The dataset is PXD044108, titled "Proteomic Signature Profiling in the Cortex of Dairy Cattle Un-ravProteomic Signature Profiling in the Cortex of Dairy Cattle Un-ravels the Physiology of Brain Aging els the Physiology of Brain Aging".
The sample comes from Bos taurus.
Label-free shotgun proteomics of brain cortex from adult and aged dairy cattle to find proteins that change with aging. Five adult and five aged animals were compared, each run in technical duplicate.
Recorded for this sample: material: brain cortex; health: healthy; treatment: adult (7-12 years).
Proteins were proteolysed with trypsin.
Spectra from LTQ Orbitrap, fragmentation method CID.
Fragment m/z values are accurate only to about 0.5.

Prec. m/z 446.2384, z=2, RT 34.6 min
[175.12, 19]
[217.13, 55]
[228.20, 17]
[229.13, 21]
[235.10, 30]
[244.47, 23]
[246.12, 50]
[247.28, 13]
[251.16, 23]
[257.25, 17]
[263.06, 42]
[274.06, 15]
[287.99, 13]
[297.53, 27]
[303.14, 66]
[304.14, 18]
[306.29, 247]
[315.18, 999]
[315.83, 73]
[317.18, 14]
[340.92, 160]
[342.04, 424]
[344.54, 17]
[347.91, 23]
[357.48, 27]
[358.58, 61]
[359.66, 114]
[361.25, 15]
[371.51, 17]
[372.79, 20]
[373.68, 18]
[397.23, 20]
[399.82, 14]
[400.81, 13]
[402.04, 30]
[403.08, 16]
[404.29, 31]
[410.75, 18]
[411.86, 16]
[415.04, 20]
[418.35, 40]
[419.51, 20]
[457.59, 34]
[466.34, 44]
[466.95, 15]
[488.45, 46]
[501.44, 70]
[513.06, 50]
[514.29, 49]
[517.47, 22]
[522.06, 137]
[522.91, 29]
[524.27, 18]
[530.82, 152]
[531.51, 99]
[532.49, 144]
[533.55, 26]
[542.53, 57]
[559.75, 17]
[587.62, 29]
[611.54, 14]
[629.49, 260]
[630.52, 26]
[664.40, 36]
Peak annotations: [(235.10, "a2"), (263.06, "b2"), (303.14, "y2"), (306.29, "y5-H2O++"), (315.18, "y5++"), (342.04, "b3-H2O"), (404.29, "y3"), (532.49, "y4"), (533.55, "y4 isotope"), (629.49, "y5"), (630.52, "y5 isotope")]
Assignment: FDPQTKR
Posterior probability: 99%
Mods: none
Chemical formula: C39H62N12O12
Monoisotopic mass: 890.4610 Da
Matched intensity: 54%
Backbone bonds with an ion: 4 of 6
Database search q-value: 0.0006
Protein match: Interstitial collagenase (MMP1, P28053)
Taxon: Bos taurus
Neutral mass: 890.462 Da
Residues whose order the peaks leave open: F1-D2, K6-R7